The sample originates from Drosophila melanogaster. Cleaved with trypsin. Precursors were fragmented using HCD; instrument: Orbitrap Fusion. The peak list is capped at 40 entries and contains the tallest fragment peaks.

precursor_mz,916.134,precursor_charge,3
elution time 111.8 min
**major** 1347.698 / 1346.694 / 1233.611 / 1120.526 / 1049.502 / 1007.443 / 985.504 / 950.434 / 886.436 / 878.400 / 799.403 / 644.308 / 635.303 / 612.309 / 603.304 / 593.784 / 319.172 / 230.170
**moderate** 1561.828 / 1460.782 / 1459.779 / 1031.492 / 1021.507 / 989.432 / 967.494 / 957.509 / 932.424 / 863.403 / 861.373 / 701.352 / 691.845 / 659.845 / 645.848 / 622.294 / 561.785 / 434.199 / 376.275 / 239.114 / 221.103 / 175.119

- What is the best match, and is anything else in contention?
  [TMT6plex]-M[Oxidation]LEEDSVHTLLIIEPFAEDSGR, near certain, 99%

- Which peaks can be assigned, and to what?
  175.119 [y1], 319.172 [y3], 434.199 [y4], 878.400 [y8], 1007.443 [y9], 1120.526 [y10], 1233.611 [y11], 1346.694 [y12], 1459.779 [y13], 863.403 [b5], 950.434 [b6], 1049.502 [b7], 593.784 [b8++], 644.308 [b9++], 861.373 [y8-NH3], 989.432 [y9-H2O], 799.403 [b5-CH4SO], 886.436 [b6-CH4SO], 932.424 [b6-H2O], 985.504 [b7-CH4SO], 1031.492 [b7-H2O], 635.303 [b9-H2O++], 691.845 [b10-H2O++], 1021.507 [a7], 221.103 [int. HT-H2O], 239.114 [int. HT], 230.170 [cleaved tag], 1347.698 [y12 13C], 1460.782 [y13 13C]

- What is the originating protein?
  Titin (sls, Q9I7U4), residues 4545 to 4566; number of other genes with the same peptide: 1.

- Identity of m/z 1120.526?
  Assignment for m/z 1120.526: y10, i.e. the last 10 residues (IEPFAEDSGR), charge 1+.

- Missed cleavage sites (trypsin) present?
  The peptide contains none.

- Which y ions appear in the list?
  y1, y3, y4, y8, y9, y10, y11, y12 and y13.